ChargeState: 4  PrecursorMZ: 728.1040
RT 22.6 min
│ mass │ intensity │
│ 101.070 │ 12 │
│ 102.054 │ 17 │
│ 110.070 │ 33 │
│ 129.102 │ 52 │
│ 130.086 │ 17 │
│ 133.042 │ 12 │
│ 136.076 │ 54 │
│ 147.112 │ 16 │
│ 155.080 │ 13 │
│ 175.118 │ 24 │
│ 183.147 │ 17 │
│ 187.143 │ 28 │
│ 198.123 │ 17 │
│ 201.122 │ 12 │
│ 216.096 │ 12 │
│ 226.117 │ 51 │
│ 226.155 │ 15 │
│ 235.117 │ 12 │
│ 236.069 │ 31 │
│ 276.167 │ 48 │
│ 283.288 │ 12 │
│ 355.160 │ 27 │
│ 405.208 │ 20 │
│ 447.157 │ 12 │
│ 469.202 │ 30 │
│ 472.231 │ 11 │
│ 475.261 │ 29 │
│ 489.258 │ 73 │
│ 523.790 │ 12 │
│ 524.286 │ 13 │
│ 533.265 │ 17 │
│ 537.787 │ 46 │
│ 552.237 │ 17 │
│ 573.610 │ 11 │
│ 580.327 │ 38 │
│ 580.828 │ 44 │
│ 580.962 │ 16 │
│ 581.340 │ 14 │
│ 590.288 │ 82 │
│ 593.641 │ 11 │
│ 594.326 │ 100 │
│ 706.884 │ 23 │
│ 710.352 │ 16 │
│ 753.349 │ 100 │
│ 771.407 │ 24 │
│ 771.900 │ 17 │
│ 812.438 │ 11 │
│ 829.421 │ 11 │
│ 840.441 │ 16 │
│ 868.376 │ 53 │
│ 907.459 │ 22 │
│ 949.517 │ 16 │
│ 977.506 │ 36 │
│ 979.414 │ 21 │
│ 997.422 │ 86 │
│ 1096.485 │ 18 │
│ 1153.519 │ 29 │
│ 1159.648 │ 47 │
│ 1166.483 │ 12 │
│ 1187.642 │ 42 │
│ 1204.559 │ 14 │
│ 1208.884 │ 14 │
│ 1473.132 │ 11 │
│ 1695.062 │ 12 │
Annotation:
| m/z | ion |
|---|---|
| 175.118 | y1 |
| 276.167 | y2 |
| 405.208 | y3 |
| 533.265 | y4 |
| 590.288 | y5 |
| 753.349 | y6 |
| 868.376 | y7 |
| 997.422 | y8 |
| 1096.485 | y9 |
| 1153.519 | y10 |
| 840.441 | b7 |
| 977.506 | b8 |
| 489.258 | b8^2+ |
| 537.787 | b9^2+ |
| 1187.642 | b10 |
| 594.326 | b10^2+ |
| 706.884 | b12^2+ |
| 771.407 | b13^2+ |
| 907.459 | b16^2+ |
| 979.414 | y8-H2O |
| 949.517 | a8 |
| 1159.648 | a10 |
| 198.123 | internal PQ-CO |
| 216.096 | internal NT |
| 226.117 | internal PQ |
| 226.155 | internal KP |
| 235.117 | internal HP |
| 355.160 | internal PQE |
| 469.202 | internal PQEN |
| 101.070 | immonium Q |
| 102.054 | immonium E |
| 110.070 | immonium H |
| 136.076 | immonium Y |
Putative peptide: RAHKPSYHPIPQENTGVEDYGQETR, 99%
Modifications: none | Explained intensity: 69% | Observed mass: 2908.387 Da

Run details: Sample details: run type: standard. The data were collected using HCD fragmentation. Origin: chemical peptide synthesis.